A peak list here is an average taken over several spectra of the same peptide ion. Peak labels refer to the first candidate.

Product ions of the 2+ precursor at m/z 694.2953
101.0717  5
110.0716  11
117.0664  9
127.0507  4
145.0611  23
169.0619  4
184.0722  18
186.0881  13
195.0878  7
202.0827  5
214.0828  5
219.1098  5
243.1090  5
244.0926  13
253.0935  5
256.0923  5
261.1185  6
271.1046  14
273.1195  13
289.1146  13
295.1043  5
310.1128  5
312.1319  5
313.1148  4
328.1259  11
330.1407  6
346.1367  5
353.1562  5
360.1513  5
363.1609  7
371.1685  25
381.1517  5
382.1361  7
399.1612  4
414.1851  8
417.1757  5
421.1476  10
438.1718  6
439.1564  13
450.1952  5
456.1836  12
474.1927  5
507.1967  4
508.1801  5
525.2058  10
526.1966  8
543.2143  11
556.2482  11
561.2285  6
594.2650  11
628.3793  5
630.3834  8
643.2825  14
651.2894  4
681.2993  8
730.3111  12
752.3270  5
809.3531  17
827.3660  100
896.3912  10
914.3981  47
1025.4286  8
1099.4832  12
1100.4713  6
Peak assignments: 371.1685 is y(4); 556.2482 is y(6) +GQ; 643.2825 is y(7) +S; 730.3111 is y(8) +S; 827.3660 is y(9) +P; 414.1851 is y(9) 2+; 914.3981 is y(10) +S; 1099.4832 is y(12) +GQ; 145.0611 is b(2) +GS; 202.0827 is b(3) +G; 289.1146 is b(4) +S; 346.1367 is b(5) +G; 474.1927 is b(6) +Q; 561.2285 is b(7) +S; 353.1562 is y(4)-H2O; 809.3531 is y(9)-H2O; 896.3912 is y(10)-H2O; 1025.4286 is y(11)-NH3; 127.0507 is b(2)-H2O; 184.0722 is b(3)-H2O; 271.1046 is b(4)-H2O; 328.1259 is b(5)-H2O; 456.1836 is b(6)-H2O; 543.2143 is b(7)-H2O; 117.0664 is a(2); 261.1185 is a(4); 186.0881 is int GQ; 195.0878 is int HG; 273.1195 is int SGQ; 330.1407 is int GSGQ; 360.1513 is int SGQS; 594.2650 is int PSSGQH; 101.0717 is Imm-Q; 110.0716 is Imm-H; 1100.4713 is y(12) iso1
Likeliest peptide: GSGSGQSPSSGQHGTG
Estimated confidence: 99%
Competing matches: -
Modified residues: none
Elemental formula: C52H82N20O25
Matched intensity: 73%
Protein: Hornerin (HRNR, Q86YZ3)
Residues: 430-445
Order not shown by the fragments: G1-S2, G11-Q12, H13-G16

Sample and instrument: The sample is from Homo sapiens. The fragmentation method was HCD.